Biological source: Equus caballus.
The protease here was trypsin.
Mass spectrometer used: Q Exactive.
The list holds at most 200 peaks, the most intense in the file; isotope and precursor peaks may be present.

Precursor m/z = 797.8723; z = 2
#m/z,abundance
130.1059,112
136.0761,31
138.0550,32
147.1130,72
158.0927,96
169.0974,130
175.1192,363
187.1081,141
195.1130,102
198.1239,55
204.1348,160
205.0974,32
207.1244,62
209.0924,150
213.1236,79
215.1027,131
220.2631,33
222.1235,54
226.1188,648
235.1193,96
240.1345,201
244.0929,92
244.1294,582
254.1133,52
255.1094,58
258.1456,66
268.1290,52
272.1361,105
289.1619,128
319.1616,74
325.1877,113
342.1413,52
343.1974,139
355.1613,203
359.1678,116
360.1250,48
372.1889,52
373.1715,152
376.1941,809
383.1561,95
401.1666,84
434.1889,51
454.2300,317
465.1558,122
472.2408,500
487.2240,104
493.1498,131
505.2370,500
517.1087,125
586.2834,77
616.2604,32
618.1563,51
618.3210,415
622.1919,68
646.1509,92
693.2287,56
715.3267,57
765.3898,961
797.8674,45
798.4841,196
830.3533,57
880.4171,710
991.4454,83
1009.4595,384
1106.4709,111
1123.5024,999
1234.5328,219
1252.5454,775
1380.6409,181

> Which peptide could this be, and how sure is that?
VDKENEDFLESNR (prob. 99%)

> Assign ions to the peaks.
158.0927 [y1-NH3]; 175.1192 [y1]; 187.1081 [a2]; 215.1027 [b2]; 240.1345 [int KE-H2O]; 244.0929 [int EN]; 244.1294 [int DK]; 258.1456 [int KE]; 272.1361 [y2-NH3]; 289.1619 [y2]; 325.1877 [b3-H2O]; 343.1974 [b3]; 355.1613 [int DKE-H2O]; 359.1678 [y3-NH3]; 372.1889 [int KEN]; 373.1715 [int DKE]; 376.1941 [y3]; 454.2300 [b4-H2O]; 472.2408 [b4]; 487.2240 [y4-H2O]; 505.2370 [y4]; 586.2834 [b5]; 618.3210 [y5]; 715.3267 [b6]; 765.3898 [y6]; 797.8674 [p++]; 830.3533 [b7]; 880.4171 [y7]; 991.4454 [y8-H2O]; 1009.4595 [y8]; 1106.4709 [y9-NH3]; 1123.5024 [y9]; 1234.5328 [y10-H2O]; 1252.5454 [y10]; 1380.6409 [y11]

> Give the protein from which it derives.
Ceruloplasmin (CP, F6PQ46), residues 245 to 257.